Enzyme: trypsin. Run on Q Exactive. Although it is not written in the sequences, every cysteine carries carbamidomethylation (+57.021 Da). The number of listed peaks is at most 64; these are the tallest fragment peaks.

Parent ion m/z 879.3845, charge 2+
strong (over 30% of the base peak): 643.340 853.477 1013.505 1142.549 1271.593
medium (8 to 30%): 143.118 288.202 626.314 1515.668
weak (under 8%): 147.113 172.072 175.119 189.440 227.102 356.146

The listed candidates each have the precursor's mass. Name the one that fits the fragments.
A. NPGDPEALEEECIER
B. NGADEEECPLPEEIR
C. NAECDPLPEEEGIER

Option: B; peptide: NGADEEECPLPEEIR. A count of matched b and y ions gives 1 for A, 9 for B and 1 for C.

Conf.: 0.99
Ion assignments: 175.119 [y1 +R]; 288.202 [y2 +I]; 643.340 [y5 +PEE]; 853.477 [y7 +PL]; 1013.505 [y8 +C]; 1142.549 [y9 +E]; 1271.593 [y10 +E]; 1515.668 [y12 +DE]; 172.072 [b2 +NG]; 626.314 [y5-17]; 227.102 [internal-PE]; 356.146 [internal-PEE]